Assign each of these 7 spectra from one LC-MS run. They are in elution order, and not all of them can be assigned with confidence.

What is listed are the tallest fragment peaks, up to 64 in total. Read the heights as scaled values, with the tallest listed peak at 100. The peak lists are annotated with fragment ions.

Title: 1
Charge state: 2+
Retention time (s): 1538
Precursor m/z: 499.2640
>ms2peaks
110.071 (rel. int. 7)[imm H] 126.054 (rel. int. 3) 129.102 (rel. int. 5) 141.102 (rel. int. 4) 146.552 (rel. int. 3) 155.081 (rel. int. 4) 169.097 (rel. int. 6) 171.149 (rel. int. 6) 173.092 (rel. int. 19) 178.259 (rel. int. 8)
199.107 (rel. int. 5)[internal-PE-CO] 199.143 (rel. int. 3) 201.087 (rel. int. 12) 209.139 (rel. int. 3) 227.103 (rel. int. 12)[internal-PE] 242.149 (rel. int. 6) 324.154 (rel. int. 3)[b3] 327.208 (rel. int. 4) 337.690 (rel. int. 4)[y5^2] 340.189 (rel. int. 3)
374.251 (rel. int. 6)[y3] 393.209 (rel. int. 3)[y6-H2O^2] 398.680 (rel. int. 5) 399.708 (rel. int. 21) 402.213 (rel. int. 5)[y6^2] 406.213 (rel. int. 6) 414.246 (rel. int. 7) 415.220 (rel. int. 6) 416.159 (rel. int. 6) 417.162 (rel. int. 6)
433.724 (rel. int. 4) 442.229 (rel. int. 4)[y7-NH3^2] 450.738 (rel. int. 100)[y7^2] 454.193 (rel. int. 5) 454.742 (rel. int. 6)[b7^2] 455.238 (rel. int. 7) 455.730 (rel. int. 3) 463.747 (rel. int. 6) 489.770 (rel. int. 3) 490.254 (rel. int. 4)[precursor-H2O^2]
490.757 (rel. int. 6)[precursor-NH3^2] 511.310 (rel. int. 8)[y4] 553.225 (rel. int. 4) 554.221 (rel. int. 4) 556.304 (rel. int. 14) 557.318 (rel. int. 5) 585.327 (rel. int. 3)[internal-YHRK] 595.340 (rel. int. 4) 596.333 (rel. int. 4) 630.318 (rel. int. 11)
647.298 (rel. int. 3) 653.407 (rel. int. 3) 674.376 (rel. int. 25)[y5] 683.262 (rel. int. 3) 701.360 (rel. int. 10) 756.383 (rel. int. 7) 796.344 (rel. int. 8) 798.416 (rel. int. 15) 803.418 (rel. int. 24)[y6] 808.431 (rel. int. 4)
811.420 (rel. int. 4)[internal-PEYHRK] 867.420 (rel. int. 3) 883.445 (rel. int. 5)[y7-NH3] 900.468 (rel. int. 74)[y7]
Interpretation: PPEYHRKA 95%
Backbone bonds with an ion: 6 of 7
Taxon: Homo sapiens
Measured neutral mass: 996.513 Da

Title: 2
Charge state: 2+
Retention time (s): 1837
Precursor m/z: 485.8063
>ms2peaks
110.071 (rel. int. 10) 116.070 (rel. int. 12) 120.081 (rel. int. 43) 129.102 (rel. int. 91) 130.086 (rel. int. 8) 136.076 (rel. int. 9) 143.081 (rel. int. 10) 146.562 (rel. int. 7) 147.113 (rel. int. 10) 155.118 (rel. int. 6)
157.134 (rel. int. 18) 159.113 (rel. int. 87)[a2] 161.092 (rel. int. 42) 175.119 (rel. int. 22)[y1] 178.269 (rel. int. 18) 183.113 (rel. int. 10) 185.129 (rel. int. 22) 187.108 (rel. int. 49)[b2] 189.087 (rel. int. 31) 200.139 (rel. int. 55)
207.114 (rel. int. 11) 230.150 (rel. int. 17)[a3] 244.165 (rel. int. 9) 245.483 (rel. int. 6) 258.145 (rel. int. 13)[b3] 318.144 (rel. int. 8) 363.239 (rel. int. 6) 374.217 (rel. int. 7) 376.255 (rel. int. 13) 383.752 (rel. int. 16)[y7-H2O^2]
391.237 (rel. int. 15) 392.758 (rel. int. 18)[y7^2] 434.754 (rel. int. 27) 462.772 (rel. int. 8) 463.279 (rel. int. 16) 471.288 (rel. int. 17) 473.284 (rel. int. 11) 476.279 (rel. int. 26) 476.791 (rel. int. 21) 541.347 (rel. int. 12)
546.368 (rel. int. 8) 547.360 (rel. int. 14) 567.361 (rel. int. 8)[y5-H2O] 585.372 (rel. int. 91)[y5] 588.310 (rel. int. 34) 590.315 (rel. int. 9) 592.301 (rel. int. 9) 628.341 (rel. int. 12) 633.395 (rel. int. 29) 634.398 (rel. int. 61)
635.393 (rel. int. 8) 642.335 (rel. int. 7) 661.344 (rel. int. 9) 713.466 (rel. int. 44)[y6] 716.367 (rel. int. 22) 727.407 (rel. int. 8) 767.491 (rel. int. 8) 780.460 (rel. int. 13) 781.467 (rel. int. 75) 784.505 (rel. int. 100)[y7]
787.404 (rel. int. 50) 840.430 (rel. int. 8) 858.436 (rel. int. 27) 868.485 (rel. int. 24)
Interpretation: SVAKTPVLR 75%
Measured neutral mass: 969.598 Da

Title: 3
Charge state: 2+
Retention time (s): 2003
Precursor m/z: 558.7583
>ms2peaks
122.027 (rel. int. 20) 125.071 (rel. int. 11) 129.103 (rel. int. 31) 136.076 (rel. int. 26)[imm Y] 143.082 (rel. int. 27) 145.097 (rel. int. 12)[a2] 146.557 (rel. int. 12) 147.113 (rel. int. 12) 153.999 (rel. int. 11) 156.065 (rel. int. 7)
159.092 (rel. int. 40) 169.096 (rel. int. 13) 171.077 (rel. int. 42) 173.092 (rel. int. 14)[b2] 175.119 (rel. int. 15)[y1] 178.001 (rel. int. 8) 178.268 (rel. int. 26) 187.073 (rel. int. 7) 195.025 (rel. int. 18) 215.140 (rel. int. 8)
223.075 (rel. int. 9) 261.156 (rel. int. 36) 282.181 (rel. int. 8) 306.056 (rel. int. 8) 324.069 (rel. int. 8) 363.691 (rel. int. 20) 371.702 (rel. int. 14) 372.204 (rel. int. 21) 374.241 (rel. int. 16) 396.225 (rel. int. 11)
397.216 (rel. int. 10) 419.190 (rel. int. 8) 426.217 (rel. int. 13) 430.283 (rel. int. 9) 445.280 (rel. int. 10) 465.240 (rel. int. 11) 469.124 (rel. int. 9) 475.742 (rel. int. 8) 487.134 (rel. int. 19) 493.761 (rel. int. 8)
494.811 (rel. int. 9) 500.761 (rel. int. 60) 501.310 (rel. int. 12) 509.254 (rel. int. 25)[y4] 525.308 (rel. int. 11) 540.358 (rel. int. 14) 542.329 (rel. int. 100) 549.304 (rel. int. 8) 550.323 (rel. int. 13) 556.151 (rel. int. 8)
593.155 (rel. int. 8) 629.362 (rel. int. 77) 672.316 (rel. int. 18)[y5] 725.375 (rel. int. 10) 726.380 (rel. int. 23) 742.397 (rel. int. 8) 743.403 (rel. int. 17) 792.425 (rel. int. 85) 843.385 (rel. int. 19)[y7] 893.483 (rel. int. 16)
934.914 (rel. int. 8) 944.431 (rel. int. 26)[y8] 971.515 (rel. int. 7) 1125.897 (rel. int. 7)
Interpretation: TATGNYGNYR 90%
Backbone bonds with an ion: 5 of 9
Taxon: Homo sapiens
Measured neutral mass: 1115.502 Da

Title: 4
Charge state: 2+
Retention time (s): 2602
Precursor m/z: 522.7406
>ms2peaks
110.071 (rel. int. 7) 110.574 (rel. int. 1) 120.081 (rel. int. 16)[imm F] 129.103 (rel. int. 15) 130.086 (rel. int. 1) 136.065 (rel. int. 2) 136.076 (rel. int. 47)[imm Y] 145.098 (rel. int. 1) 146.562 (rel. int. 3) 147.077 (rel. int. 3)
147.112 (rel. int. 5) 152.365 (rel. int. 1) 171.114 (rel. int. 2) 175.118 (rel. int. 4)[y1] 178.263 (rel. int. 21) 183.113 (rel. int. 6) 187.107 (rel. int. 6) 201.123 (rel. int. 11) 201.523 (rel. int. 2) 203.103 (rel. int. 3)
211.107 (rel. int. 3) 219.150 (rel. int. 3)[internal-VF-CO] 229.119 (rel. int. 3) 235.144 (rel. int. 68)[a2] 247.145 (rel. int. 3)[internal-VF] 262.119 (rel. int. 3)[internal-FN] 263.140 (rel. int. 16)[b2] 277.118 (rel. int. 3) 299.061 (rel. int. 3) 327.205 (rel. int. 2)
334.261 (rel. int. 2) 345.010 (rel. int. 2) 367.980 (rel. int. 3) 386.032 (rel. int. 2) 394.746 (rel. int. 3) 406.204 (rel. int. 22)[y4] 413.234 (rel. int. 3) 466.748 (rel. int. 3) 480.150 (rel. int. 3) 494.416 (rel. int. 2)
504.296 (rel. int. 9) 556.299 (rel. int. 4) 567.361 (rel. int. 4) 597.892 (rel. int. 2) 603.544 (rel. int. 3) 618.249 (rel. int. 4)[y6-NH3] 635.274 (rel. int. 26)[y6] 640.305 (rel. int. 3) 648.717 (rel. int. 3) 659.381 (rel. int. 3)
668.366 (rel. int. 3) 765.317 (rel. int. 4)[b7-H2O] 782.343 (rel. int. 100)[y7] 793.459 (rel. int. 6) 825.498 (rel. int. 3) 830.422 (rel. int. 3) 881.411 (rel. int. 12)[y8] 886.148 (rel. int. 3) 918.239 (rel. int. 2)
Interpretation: YVFNDGSSR 95%
Backbone bonds with an ion: 5 of 8
Taxon: Homo sapiens
Measured neutral mass: 1043.467 Da

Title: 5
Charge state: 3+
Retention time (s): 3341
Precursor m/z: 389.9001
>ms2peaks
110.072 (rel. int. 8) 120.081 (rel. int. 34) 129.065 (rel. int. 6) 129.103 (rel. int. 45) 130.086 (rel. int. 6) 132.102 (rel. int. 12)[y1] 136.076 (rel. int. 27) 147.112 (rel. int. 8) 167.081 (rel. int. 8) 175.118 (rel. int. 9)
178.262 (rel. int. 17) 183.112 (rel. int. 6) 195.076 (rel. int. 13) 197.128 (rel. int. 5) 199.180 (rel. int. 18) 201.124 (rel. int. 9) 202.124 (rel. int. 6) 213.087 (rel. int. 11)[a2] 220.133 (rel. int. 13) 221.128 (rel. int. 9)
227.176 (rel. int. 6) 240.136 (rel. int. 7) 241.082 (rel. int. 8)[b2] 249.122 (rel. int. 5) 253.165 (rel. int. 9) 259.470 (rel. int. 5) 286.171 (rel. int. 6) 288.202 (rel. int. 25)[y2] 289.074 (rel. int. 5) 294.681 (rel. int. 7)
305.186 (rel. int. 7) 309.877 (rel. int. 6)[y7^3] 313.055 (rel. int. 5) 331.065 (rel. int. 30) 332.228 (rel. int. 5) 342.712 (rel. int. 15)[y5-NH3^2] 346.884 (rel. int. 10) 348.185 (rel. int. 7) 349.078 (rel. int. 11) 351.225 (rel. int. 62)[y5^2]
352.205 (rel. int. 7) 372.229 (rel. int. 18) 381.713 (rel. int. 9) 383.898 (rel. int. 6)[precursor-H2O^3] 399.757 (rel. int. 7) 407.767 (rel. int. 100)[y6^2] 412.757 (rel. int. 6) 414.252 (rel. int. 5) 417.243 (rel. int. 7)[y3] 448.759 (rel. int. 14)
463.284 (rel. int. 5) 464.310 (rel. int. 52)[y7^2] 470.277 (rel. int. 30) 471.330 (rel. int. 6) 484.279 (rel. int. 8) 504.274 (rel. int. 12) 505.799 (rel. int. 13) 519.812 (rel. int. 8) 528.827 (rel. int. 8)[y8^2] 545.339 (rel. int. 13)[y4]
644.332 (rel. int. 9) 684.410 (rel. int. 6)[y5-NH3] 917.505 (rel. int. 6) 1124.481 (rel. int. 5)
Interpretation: (pyro)-QELLRKERL 99%
Backbone bonds with an ion: 8 of 8
Taxon: Homo sapiens
Measured neutral mass: 1166.678 Da

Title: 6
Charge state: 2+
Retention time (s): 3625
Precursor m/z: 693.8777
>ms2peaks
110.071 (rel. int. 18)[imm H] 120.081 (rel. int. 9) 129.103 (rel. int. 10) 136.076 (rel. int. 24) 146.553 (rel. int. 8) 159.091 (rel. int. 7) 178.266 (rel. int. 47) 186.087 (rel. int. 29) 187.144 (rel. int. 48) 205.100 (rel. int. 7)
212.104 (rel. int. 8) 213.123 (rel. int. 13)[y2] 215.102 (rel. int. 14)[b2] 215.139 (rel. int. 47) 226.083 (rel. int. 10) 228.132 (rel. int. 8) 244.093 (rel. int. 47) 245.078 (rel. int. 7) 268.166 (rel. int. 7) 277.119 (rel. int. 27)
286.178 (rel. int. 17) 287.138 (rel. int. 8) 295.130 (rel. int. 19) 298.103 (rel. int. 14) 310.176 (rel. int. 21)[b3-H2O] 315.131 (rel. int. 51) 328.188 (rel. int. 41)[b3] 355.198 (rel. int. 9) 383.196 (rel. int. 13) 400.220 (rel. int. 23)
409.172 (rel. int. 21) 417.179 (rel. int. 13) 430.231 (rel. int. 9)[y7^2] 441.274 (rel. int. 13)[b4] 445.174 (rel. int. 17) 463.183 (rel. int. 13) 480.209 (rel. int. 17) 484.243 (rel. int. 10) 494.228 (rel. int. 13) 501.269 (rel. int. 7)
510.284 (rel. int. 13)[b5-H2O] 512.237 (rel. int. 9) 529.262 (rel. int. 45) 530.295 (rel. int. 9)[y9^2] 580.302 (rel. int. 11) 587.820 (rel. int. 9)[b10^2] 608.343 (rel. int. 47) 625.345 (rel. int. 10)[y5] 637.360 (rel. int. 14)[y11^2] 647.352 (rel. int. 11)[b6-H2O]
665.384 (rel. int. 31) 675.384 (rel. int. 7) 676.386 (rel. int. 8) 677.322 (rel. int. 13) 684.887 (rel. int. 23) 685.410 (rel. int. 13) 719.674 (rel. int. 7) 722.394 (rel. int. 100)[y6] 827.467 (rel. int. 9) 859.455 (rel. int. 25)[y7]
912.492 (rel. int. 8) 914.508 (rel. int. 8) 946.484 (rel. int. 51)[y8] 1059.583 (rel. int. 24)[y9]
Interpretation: (ac)-ATLLSHPQQRPP 99%
Backbone bonds with an ion: 8 of 11
Taxon: Homo sapiens
Measured neutral mass: 1385.741 Da

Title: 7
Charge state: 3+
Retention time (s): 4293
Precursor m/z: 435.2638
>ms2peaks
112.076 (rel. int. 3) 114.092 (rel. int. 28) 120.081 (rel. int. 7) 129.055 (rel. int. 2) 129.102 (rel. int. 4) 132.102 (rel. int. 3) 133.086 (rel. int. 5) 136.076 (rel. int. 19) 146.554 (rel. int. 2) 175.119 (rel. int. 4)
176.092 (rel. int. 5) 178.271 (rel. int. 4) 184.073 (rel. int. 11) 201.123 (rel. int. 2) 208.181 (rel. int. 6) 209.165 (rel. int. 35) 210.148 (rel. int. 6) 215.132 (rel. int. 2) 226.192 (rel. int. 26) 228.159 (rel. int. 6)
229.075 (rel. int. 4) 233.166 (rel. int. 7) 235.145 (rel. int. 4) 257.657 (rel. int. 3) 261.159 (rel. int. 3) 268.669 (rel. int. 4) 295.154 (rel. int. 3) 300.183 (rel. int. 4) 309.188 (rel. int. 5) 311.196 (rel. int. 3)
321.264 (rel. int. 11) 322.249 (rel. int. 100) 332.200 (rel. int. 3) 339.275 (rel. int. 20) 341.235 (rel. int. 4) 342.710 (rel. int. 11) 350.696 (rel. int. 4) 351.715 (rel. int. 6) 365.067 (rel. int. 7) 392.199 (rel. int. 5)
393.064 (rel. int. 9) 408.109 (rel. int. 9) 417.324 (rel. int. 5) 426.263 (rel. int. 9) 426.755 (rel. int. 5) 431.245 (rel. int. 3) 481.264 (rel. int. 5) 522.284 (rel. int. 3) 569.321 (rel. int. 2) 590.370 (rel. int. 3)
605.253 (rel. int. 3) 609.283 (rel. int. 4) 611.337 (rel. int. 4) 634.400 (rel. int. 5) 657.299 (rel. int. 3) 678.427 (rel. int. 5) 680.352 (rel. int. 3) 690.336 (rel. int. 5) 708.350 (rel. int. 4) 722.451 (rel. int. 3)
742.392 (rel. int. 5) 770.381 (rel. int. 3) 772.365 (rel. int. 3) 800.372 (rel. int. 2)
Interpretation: none found
Measured neutral mass: 1302.770 Da

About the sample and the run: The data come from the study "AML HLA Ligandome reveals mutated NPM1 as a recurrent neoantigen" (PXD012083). The origin of the sample is Homo sapiens. Conditions of this sample: clinical group: acute myeloid leukemia; extract: HLA-bound peptides (immunoprecipitation). The peptides went into the measurement without being digested by a protease. Spectra were acquired by HCD fragmentation.